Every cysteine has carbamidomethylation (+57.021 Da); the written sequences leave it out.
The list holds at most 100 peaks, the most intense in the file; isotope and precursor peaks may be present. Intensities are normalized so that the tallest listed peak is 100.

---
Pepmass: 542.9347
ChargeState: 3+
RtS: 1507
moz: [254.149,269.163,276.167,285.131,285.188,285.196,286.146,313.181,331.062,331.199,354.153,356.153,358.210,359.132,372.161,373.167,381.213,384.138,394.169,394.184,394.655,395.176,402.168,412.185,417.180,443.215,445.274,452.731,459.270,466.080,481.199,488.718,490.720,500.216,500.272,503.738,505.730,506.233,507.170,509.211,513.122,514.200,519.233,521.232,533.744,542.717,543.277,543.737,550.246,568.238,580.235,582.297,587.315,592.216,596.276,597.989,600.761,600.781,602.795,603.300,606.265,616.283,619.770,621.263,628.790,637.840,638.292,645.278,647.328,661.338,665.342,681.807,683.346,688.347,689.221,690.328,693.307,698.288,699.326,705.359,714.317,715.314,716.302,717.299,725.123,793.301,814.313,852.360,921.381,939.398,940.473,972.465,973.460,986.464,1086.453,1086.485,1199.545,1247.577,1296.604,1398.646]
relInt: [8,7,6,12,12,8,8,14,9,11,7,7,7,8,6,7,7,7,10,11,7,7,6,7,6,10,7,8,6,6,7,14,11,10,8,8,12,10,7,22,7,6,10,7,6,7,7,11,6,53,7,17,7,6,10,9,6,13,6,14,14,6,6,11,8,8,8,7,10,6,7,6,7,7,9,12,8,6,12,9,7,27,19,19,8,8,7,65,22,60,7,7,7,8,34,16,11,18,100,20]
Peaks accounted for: {"313.181": "b3-18", "331.199": "b3", "358.210": "int(PIF)", "394.169": "y3", "481.199": "y4", "519.233": "int(FSHF)", "568.238": "y5", "582.297": "int(PIFSH)", "690.328": "y12-18^2+", "698.288": "y6-17", "699.326": "y12^2+", "715.314": "y6", "852.360": "y7", "921.381": "y8-18", "939.398": "y8", "1086.453": "y9", "1199.545": "y10", "1296.604": "y11"}
Sequence: TKTPIFSHFSSSCK (prob. 0.99)
Molecular formula: C72H111N19O22S

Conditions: Digestion: trypsin. The instrument in this experiment was timsTOF Pro.